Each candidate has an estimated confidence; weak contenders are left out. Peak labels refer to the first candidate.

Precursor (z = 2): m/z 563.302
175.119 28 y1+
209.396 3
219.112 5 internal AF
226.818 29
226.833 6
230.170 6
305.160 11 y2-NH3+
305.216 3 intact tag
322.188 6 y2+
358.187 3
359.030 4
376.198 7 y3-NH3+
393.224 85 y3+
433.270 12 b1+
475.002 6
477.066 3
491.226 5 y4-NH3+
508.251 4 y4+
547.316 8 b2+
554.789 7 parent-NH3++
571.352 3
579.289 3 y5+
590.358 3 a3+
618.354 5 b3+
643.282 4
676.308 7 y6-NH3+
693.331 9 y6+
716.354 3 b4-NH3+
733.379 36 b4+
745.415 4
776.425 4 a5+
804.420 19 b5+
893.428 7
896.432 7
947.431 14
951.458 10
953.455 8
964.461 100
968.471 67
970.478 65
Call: [TMTpro]-QNADAFR [0.99]
Chemical formula: C42[13C]7H77N13[15N]2O15
Monoisotopic mass: 1124.5899 Da
Share of listed intensity explained: 44%
Bonds covered: 6 of 6
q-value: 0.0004
From protein: Sulfatase N-terminal domain-containing protein (Bd0476, Q6MQJ0)
Location: 156-162
Observed mass: 1124.589 Da

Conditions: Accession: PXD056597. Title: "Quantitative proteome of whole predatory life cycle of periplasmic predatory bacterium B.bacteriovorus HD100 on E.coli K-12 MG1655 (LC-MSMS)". The sample material stems from Bdellovibrio bacteriovorus HD100. Conditions of this sample: strain: HD100 and K-12 MG1655; material: cell pellet; genotype: wild type; medium: Ca/HEPES buffer. Digestion was done with trypsin. Mass spectrometer: Orbitrap Fusion Lumos.